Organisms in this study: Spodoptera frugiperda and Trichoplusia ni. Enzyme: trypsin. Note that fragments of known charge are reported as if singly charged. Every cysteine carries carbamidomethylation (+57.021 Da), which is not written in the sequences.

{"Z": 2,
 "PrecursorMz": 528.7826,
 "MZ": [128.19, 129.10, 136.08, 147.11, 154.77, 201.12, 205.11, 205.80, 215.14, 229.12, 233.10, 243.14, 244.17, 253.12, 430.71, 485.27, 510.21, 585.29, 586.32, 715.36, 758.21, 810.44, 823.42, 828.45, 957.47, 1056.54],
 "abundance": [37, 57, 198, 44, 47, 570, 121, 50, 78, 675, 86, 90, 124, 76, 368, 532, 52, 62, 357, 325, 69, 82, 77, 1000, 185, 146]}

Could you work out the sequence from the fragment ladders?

The precursor is at m/z 528.7826, its charge is 2+, and its neutral mass is 1055.551 Da.

y ladder from the C-terminus, baseline water + proton = 19.018:
y1 147.11: +128.09 = K
y2 244.17: +97.06 = P
y(n) 485.27: +241.10 = a gap that this step does not resolve
y(n) 586.32: +101.05 = T
y(n) 715.36: +129.04 = E
y(n) 828.45: +113.09 = L/I
y(n) 957.47: +129.02 = E
Remaining mass between the last y ion and MH+: 99.09 = V

Result: VELET(241.10 Da)PK, incomplete where a mass is shown. L is written for L/I.

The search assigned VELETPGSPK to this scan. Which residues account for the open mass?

PGS weighs 241.106, for the gap of 241.10.
The peptide's calculated mass is 1055.550 Da.

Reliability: almost certain
Peak labels: 129.10 (y1-H2O), 147.11 (y1), 201.12 (a2), 229.12 (b2), 243.14 (y5++), 244.17 (y2), 485.27 (y5), 586.32 (y6), 715.36 (y7), 810.44 (y8-H2O), 828.45 (y8), 957.47 (y9)